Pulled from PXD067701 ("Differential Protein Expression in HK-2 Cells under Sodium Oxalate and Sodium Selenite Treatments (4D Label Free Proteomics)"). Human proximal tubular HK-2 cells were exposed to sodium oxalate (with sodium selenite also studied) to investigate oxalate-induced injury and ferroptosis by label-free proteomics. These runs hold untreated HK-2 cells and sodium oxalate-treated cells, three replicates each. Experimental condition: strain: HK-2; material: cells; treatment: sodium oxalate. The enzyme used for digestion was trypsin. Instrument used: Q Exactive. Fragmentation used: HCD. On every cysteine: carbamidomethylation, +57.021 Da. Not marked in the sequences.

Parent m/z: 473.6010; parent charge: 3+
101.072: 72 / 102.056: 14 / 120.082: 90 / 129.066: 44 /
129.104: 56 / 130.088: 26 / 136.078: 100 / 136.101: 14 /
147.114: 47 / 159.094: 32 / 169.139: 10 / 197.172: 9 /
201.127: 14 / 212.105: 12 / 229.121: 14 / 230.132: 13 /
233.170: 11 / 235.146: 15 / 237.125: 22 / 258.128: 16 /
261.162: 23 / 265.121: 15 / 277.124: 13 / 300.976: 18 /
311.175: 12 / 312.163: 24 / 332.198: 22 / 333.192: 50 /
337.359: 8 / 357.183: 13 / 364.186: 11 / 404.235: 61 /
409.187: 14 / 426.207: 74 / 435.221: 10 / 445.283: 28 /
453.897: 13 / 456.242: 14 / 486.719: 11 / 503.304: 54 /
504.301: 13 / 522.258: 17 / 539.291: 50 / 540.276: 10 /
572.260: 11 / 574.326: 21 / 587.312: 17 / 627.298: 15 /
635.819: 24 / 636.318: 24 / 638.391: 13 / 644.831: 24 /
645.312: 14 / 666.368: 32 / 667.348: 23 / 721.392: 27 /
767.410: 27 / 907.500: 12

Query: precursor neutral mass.
1417.781 Da, where the mass equals 3 times (m/z − 1.00728).

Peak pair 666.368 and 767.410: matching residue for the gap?
The spacing of 101.042 matches threonine (T), whose residue mass is 101.048.

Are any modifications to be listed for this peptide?
Modifications to report: none.

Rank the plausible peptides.
NPVDILTYVAWK (0.99)

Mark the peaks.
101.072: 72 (?) / 102.056: 14 (?) / 120.082: 90 (?) / 129.066: 44 (?) /
129.104: 56 (y_1-H2O) / 130.088: 26 (y_1-NH3) / 136.078: 100 (imm. Y) / 136.101: 14 (?) /
147.114: 47 (y_1) / 159.094: 32 (imm. W) / 169.139: 10 (?) / 197.172: 9 (?) /
201.127: 14 (?) / 212.105: 12 (b_2) / 229.121: 14 (?) / 230.132: 13 (?) /
233.170: 11 (?) / 235.146: 15 (?) / 237.125: 22 (?) / 258.128: 16 (?) /
261.162: 23 (?) / 265.121: 15 (?) / 277.124: 13 (?) / 300.976: 18 (?) /
311.175: 12 (b_3) / 312.163: 24 (?) / 332.198: 22 (?) / 333.192: 50 (y_2) /
337.359: 8 (?) / 357.183: 13 (?) / 364.186: 11 (?) / 404.235: 61 (y_3) /
409.187: 14 (?) / 426.207: 74 (b_4) / 435.221: 10 (?) / 445.283: 28 (?) /
453.897: 13 (?) / 456.242: 14 (?) / 486.719: 11 (?) / 503.304: 54 (y_4) /
504.301: 13 (?) / 522.258: 17 (b_5-NH3) / 539.291: 50 (b_5) / 540.276: 10 (?) /
572.260: 11 (?) / 574.326: 21 (?) / 587.312: 17 (?) / 627.298: 15 (?) /
635.819: 24 (?) / 636.318: 24 (?) / 638.391: 13 (?) / 644.831: 24 (?) /
645.312: 14 (?) / 666.368: 32 (y_5) / 667.348: 23 (?) / 721.392: 27 (?) /
767.410: 27 (y_6) / 907.500: 12 (?)

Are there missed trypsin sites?
Zero.

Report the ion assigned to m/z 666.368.
Ion y_5 is the peak at m/z 666.368: the last 5 residues (YVAWK), charge 1+.

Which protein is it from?
L-lactate dehydrogenase A-like 6A (LDHAL6A, Q6ZMR3), residues 138 to 149 (not unique: other genes encoding it, 2).

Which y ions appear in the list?
y1, y2, y3, y4, y5 and y6.